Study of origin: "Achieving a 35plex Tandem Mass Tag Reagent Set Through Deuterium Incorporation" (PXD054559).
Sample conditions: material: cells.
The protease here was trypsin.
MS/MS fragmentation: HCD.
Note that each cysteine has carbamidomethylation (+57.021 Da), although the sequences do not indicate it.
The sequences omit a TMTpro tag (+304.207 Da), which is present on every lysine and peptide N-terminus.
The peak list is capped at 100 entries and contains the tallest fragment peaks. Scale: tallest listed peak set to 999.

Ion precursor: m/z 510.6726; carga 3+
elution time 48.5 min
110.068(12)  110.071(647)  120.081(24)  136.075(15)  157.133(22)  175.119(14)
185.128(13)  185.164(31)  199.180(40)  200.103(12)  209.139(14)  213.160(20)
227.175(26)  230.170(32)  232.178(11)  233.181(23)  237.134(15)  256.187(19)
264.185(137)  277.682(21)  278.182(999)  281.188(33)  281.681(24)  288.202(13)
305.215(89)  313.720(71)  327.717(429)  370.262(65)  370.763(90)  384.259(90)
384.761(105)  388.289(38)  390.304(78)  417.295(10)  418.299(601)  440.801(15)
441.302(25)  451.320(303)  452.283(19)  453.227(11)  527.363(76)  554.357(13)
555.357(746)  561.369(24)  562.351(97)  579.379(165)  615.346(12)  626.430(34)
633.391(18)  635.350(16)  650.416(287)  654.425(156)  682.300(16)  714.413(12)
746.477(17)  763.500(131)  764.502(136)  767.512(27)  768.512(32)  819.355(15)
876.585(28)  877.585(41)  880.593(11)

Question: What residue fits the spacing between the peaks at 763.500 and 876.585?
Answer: The residue mass of leucine or isoleucine (L/I) is 113.084, which matches the gap of 113.085.

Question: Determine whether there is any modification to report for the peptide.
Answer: Modifications to report: none.

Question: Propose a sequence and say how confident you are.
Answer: IHVILAQK (secure, 99%)

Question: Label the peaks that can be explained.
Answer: 110.071: H immonium | 157.133: int. LA-CO | 185.128: int. LA | 185.164: int. VI-CO | 199.180: int. IL-CO | 200.103: int. AQ | 209.139: int. HV-CO | 213.160: int. VI | 227.175: int. IL | 237.134: int. HV | 278.182: b2++ | 281.681: y2-NH3++ | 305.215: intact tag | 327.717: b3++ | 384.259: b4++ | 390.304: a1+ | 418.299: b1+ | 440.801: b5++ | 451.320: y1+ | 527.363: a2+ | 555.357: b2+ | 561.369: y2-H2O+ | 562.351: y2-NH3+ | 579.379: y2+ | 626.430: a3+ | 633.391: y3-NH3+ | 650.416: y3+ | 654.425: b3+ | 746.477: y4-NH3+ | 763.500: y4+ | 767.512: b4+ | 876.585: y5+ | 880.593: b5+